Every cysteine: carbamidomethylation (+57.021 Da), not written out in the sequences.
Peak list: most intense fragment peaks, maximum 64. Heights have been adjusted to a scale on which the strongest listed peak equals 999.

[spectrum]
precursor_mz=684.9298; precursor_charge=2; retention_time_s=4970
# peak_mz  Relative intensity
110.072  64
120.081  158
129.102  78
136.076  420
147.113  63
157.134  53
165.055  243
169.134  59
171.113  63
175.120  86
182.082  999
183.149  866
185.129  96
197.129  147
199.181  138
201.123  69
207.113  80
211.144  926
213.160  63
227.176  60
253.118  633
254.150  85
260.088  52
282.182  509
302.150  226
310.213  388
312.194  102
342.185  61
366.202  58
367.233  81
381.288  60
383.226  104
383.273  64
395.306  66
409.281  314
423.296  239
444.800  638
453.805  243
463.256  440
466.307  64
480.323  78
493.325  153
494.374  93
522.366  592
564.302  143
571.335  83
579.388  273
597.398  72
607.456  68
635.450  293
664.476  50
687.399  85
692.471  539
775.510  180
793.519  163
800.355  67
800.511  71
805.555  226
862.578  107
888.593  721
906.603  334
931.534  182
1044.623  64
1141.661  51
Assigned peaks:
182.082: y1
253.118: y2
366.202: y3
463.256: y4
564.302: y5
211.144: b2
310.213: b3
423.296: b4
522.366: b5
635.450: b6
692.471: b7
805.555: b8
906.603: b9
888.593: b9-H2O
183.149: a2
395.306: a4
494.374: a5
607.456: a6
664.476: a7
157.134: int(LA-CO)
169.134: int(PV-CO)
171.113: int(IG)
185.129: int(LA)
197.129: int(PV)
213.160: int(VI)
282.182: int(PLA)
312.194: int(ITP)
383.226: int(TPLA)
409.281: int(PVIV)
579.388: int(PVIVIG)
136.076: Y immonium
Potential peptides: {"LPVIVIGITPLAY": "99%"}
Modifications: none
Monoisotopic mass: 1367.8428 Da
Bonds covered: 11 of 12
Source protein: Glycosyltransferase (GPY51_00300, A0A6L9JIB6)
Protein positions: 134-146
Protein's organism: Photorhabdus laumondii
Measured neutral mass: 1367.845 Da
Cleavage: one end was not made by the enzyme
Residues whose order the peaks leave open: L1-P2

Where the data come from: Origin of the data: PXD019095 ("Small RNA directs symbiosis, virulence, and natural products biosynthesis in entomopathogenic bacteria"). organism=Photorhabdus laumondii. Cleaved with trypsin. Measurements were performed with Q Exactive as the instrument.